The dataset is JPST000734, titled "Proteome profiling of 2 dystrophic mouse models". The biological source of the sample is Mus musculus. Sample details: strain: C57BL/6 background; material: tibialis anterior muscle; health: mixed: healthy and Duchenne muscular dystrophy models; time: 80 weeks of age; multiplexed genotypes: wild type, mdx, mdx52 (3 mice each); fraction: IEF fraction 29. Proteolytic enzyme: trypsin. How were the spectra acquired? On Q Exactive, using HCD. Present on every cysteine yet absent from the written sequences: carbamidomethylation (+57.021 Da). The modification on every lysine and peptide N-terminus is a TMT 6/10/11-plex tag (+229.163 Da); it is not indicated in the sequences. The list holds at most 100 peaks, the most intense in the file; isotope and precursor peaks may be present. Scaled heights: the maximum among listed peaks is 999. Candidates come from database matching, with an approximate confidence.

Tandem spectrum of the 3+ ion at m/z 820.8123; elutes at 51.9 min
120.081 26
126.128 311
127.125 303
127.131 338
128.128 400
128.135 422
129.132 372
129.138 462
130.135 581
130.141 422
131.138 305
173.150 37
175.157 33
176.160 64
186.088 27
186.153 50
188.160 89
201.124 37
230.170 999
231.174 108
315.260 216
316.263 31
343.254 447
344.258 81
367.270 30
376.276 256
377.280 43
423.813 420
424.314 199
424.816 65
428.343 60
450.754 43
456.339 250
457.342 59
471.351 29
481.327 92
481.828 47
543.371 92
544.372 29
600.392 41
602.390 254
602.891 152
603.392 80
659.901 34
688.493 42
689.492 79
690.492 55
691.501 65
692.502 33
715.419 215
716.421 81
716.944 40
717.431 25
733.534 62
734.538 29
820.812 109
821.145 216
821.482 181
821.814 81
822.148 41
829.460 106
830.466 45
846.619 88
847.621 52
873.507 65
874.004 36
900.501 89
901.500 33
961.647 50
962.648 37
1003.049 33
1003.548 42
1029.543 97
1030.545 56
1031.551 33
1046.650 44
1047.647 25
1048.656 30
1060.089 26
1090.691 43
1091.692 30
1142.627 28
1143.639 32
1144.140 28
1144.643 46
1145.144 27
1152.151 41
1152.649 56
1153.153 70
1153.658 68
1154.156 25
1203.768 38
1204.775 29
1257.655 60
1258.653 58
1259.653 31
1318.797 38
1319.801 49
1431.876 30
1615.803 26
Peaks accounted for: 376.276 y(1)+, 733.534 y(2)+, 367.270 y(2)++, 846.619 y(3)+, 423.813 y(3)++, 961.647 y(4)+, 481.327 y(4)++, 1090.691 y(5)+, 1203.768 y(6)+, 602.390 y(6)++, 1318.797 y(7)+, 659.901 y(7)++, 1431.876 y(8)+, 873.507 y(11)++, 1003.049 y(14)++, 343.254 b(1)+, 456.339 b(2)+, 543.371 b(3)+, 600.392 b(4)+, 715.419 b(5)+, 829.460 b(6)+, 900.501 b(7)+, 1029.543 b(8)+, 1142.627 b(9)+, 1257.655 b(10)+, 315.260 a(1)+, 428.343 a(2)+, 820.812 precursor+++, 186.088 internal NA, 201.124 internal IS, 471.351 internal LK, 230.170 tag ion, 126.128 reporter, 127.125 reporter, 127.131 reporter, 128.128 reporter, 128.135 reporter, 129.132 reporter, 129.138 reporter, 130.135 reporter, 130.141 reporter, 131.138 reporter, 231.174 tag ion M+1, 316.263 a(1)+ M+1, 344.258 b(1)+ M+1, 377.280 y(1)+ M+1, 424.314 y(3)++ M+1, 424.816 y(3)++ M+2, 457.342 b(2)+ M+1, 481.828 y(4)++ M+1, 544.372 b(3)+ M+1, 602.891 y(6)++ M+1, 603.392 y(6)++ M+2, 716.421 b(5)+ M+1, 717.431 b(5)+ M+2, 734.538 y(2)+ M+1, 821.145 precursor+++ M+1, 821.482 precursor+++ M+2, 821.814 precursor+++ M+3, 830.466 b(6)+ M+1, 847.621 y(3)+ M+1, 874.004 y(11)++ M+1, 901.500 b(7)+ M+1, 962.648 y(4)+ M+1, 1003.548 y(14)++ M+1, 1030.545 b(8)+ M+1, 1031.551 b(8)+ M+2, 1091.692 y(5)+ M+1, 1143.639 b(9)+ M+1, 1144.643 b(9)+ M+2, 1204.775 y(6)+ M+1, 1258.653 b(10)+ M+1, 1259.653 b(10)+ M+2, 1319.801 y(7)+ M+1
Proposed sequence: LISGDNAEIDLEDLKK (prob. 99%)
Monoisotopic mass: 2459.4092 Da; Precursor error: +2.4 ppm; Cleavages seen: 15 of 15; From protein: Ubiquitin-protein ligase E3B (Ube3b, Q9ES34); Location: 925-940; Stretches of unproven order: none